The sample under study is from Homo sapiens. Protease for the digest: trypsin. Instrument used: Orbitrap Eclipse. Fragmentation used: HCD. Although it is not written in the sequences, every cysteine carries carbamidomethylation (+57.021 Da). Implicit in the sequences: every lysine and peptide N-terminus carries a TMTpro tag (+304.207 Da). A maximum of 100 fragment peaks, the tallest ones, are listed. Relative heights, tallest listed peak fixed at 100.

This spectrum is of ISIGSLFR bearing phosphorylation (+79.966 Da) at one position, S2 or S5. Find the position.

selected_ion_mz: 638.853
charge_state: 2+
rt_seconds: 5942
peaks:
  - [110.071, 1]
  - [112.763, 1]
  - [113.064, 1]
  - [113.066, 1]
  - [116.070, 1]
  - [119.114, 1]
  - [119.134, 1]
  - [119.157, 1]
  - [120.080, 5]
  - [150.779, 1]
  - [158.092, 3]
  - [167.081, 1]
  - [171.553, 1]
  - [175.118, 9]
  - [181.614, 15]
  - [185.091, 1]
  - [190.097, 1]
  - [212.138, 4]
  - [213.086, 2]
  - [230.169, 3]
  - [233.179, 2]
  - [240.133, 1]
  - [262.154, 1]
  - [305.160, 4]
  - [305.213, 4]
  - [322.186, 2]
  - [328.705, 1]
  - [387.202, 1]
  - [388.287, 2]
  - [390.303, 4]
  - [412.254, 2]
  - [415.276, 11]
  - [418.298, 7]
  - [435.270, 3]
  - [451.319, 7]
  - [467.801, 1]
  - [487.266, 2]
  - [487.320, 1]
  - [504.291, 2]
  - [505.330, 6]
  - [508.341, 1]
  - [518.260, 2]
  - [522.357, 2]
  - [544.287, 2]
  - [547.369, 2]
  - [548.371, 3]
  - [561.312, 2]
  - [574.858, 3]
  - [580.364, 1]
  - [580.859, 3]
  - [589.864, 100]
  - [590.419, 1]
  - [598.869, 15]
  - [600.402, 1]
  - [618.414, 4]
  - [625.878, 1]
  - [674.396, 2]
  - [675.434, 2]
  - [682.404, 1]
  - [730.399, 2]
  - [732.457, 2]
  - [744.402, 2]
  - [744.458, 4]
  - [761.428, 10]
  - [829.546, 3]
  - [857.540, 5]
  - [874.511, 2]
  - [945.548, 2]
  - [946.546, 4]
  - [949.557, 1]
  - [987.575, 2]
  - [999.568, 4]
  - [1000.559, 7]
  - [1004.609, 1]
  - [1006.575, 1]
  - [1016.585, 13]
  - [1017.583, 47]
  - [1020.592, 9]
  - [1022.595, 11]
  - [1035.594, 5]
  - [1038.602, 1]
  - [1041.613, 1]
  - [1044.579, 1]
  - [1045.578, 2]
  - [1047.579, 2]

Ion(s) b2 at 505.330, b3 at 618.414 and b4 at 675.434: match for S5, no match for S2. Result: site S5, ISIGS[Phospho]LFR.

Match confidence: firm
Explained peaks:
175.12	y1
322.19	y2
435.27	y3
418.30	b1
505.33	b2
618.41	b3
675.43	b4
158.09	y1-NH3
305.16	y2-NH3
504.29	y4-H3PO4
561.31	y5-H3PO4
674.40	y6-H3PO4
761.43	y7-H3PO4
487.32	b2-H2O
600.40	b3-H2O
744.46	b5-H3PO4
857.54	b6-H3PO4
1004.61	b7-H3PO4
390.30	a1
590.42	a3
589.86	precursor-H3PO4++
120.08	imm(F)
305.21	whole tag